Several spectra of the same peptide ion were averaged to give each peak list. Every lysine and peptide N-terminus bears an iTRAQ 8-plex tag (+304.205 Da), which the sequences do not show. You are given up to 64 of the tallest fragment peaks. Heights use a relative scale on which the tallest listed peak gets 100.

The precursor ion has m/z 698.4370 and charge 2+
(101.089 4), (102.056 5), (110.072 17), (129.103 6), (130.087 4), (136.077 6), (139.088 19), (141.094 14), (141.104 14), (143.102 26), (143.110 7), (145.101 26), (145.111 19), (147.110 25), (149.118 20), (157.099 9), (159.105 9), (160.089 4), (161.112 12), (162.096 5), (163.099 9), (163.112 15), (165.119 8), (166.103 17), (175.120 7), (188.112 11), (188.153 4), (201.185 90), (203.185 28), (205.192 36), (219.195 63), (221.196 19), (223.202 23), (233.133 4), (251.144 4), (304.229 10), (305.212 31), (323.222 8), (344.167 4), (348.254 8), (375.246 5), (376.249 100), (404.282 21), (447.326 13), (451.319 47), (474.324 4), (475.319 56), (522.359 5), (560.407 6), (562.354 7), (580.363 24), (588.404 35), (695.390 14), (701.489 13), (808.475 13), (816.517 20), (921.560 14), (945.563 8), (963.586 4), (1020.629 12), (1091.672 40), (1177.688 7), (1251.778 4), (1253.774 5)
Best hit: AVLLDEK - 0.99
Modifications: only the fixed ones
Species: Escherichia coli
Stretches of unproven order: none
Assigned peaks:
(101.089 4) (?), (102.056 5) (immonium E), (110.072 17) (?), (129.103 6) (?), (130.087 4) (?), (136.077 6) (?), (139.088 19) (?), (141.094 14) (?), (141.104 14) (?), (143.102 26) (?), (143.110 7) (?), (145.101 26) (?), (145.111 19) (?), (147.110 25) (?), (149.118 20) (?), (157.099 9) (?), (159.105 9) (?), (160.089 4) (?), (161.112 12) (?), (162.096 5) (?), (163.099 9) (?), (163.112 15) (?), (165.119 8) (?), (166.103 17) (?), (175.120 7) (?), (188.112 11) (?), (188.153 4) (?), (201.185 90) (?), (203.185 28) (?), (205.192 36) (?), (219.195 63) (?), (221.196 19) (?), (223.202 23) (?), (233.133 4) (?), (251.144 4) (?), (304.229 10) (?), (305.212 31) (intact tag), (323.222 8) (?), (344.167 4) (?), (348.254 8) (a1), (375.246 5) (?), (376.249 100) (b1), (404.282 21) (?), (447.326 13) (a2), (451.319 47) (y1), (474.324 4) (?), (475.319 56) (b2), (522.359 5) (?), (560.407 6) (a3), (562.354 7) (y2-18), (580.363 24) (y2), (588.404 35) (b3), (695.390 14) (y3), (701.489 13) (b4), (808.475 13) (y4), (816.517 20) (b5), (921.560 14) (y5), (945.563 8) (b6), (963.586 4) (?), (1020.629 12) (y6), (1091.672 40) (?), (1177.688 7) (?), (1251.778 4) (?), (1253.774 5) (?)

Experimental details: The origin of the sample is Escherichia coli. MS/MS fragmentation: HCD.